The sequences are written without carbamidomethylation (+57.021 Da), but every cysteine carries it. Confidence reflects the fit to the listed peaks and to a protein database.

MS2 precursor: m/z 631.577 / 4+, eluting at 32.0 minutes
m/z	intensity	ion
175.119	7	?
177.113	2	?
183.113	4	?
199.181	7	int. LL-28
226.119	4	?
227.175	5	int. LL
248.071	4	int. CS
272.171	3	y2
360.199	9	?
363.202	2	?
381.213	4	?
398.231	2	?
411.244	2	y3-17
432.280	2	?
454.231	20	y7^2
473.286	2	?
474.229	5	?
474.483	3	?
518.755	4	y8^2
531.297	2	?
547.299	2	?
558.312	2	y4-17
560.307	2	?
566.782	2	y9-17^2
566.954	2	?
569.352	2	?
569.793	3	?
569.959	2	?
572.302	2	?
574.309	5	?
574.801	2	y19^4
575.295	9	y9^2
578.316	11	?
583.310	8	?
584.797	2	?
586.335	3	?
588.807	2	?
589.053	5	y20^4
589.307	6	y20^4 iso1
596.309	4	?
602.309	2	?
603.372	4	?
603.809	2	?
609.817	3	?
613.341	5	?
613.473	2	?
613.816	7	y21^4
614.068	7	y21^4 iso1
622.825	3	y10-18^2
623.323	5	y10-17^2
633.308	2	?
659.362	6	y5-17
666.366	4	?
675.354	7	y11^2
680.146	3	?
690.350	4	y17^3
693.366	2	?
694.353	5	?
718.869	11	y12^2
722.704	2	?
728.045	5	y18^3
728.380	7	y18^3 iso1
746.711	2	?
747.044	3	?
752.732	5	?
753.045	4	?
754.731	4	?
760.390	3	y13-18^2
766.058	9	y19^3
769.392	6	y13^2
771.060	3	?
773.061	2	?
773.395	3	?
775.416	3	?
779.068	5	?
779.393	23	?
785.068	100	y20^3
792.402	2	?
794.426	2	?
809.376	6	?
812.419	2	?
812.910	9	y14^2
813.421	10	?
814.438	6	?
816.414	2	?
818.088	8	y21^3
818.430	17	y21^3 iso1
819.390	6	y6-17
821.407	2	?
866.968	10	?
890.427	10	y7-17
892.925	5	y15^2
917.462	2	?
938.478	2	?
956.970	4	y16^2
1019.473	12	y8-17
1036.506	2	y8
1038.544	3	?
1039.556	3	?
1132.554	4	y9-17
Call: AVGNLRKCSTSSLLEACTFRRP
Estimated confidence: 0.99
Modifications: only the fixed ones; Elemental formula: C105H179N35O33S2; Calculated mass: 2522.2846 Da; Explained intensity: 57%; Cleavages seen: 15 of 21; Observed mass: 2522.279 Da; Order taken from the database: S12-L13, A16-R20, R21-P22

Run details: Sample species: Homo sapiens. Sample details: strain: primary adipose-derived stem cells; medium: StemPro E8 serum- and albumin-free medium; time: 24 h preconditioning; method: nanoUPLC C18 reversed phase, Q Exactive Plus, positive mode, label-free. The fragments were produced by HCD.